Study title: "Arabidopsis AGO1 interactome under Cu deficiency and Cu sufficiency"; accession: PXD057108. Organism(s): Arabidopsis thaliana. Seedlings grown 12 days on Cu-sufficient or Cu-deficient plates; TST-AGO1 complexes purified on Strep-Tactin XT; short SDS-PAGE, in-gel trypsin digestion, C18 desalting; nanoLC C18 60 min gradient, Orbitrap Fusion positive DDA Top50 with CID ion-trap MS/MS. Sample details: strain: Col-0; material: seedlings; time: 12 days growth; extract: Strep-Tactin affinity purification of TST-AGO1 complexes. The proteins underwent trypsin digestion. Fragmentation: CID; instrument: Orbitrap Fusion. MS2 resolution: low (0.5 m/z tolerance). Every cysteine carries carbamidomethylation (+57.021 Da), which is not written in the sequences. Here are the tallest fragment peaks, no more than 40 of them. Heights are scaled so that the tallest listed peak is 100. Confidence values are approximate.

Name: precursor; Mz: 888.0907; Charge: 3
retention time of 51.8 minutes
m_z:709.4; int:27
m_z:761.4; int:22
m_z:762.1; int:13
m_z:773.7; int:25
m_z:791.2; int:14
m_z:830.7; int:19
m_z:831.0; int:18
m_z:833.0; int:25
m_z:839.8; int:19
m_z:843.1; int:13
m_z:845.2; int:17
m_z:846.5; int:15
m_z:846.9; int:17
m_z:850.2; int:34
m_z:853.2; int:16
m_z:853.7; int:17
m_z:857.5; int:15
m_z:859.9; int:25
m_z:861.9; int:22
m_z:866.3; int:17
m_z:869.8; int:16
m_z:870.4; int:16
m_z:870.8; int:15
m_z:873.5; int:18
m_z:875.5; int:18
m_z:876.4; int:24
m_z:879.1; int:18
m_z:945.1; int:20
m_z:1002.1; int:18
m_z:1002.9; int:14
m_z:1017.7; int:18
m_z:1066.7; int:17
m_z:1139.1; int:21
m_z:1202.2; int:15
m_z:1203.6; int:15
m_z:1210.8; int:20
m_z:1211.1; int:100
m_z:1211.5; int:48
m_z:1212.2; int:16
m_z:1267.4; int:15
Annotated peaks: 945.1 is y18++, 1002.1 is y19++, 1017.7 is y9, 1203.6 is y11, 1211.1 is y23++
Suggested sequence: IQNGCSNVVSVDADSVVDGYHGITR
Estimated confidence: fairly high
Could also be: none close
Modifications: only the fixed ones; Chemical formula: C110H176N34O41S; Theoretical neutral mass: 2661.2453 Da; Mass error: +1.9 ppm; Explained intensity: 20%; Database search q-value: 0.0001